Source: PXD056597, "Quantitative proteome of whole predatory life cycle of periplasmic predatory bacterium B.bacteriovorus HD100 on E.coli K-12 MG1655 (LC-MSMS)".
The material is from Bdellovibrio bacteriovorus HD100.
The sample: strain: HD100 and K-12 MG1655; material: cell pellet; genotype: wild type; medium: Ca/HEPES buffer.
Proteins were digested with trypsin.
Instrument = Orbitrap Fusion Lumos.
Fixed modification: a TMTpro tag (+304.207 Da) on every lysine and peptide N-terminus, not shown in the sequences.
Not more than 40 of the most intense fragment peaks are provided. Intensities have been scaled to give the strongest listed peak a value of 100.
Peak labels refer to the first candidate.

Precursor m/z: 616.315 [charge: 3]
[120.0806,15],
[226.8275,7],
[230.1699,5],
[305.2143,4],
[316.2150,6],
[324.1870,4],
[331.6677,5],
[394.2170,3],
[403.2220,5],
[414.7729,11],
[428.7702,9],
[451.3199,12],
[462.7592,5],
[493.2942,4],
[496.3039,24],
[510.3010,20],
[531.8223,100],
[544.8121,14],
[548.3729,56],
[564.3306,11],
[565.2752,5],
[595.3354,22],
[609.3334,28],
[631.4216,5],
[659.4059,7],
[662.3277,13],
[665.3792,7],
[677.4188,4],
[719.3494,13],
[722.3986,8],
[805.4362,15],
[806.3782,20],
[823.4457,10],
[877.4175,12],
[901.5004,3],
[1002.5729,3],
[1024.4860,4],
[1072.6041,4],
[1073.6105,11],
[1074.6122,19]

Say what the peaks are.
[(565.2752, "y5"), (662.3277, "y6"), (331.6677, "y6(2+)"), (719.3494, "y7"), (806.3782, "y8"), (877.4175, "y9"), (1024.4860, "y10"), (493.2942, "b2"), (564.3306, "b3"), (665.3792, "b4"), (722.3986, "b5"), (823.4457, "b6"), (805.4362, "b6-H2O"), (120.0806, "immonium F"), (305.2143, "tag ion")]

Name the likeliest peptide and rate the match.
TSATGTFASGPGTMTR
Reliability: 99%

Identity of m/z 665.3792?
m/z 665.3792 represents b4, namely the first 4 residues (TSAT), charge 1+.

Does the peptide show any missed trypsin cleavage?
It has none.